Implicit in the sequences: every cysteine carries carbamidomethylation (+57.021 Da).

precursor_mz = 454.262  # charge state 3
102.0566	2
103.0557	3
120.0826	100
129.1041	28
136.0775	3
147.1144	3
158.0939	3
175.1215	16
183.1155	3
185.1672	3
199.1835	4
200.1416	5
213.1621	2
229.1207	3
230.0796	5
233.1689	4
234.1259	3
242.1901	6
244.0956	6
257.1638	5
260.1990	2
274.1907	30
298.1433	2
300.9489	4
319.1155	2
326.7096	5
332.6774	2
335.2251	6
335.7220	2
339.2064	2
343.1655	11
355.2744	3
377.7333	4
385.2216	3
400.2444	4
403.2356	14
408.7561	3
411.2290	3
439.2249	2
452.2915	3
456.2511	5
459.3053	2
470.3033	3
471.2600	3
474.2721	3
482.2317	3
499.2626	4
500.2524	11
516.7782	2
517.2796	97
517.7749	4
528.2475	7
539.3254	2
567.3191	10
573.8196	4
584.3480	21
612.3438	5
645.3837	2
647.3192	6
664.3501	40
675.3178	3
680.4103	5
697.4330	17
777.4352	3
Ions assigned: 175.1215 y1 +R, 274.1907 y2 +V, 403.2356 y3 +E, 517.2796 y4 +N, 664.3501 y5 +F, 332.6774 y5^2, 777.4352 y6 +L, 242.1901 b2 +LK, 355.2744 b3 +L, 470.3033 b4 +N[Deamidated], 584.3480 b5 +N, 697.4330 b6 +L, 158.0939 y1-NH3, 257.1638 y2-NH3, 385.2216 y3-H2O, 500.2524 y4-NH3, 647.3192 y5-NH3, 452.2915 b4-H2O, 567.3191 b5-NH3, 680.4103 b6-NH3, 471.2600 b8-NH3^2, 229.1207 internal LN[Deamidated], 230.0796 internal N[Deamidated]N, 244.0956 internal NE, 343.1655 internal LN[Deamidated]N, 456.2511 internal LN[Deamidated]NL, 102.0566 imm. E, 120.0826 imm. F
Assignment: LKLN[Deamidated]NLFNEVR
Certainty: fairly high
Calculated monoisotopic mass: 1359.7510 Da | Explained intensity: 75% | Cleavages seen: 9 of 10 | Source protein: Uncharacterized protein (RAK27_03275, A0AAW9JSW1) | Residues: 239-249 | Species: Carnobacterium maltaromaticum | Measured neutral mass: 1359.764 Da

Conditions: Digestion: trypsin. Mass spectrometer Q Exactive HF-X, fragmentation HCD.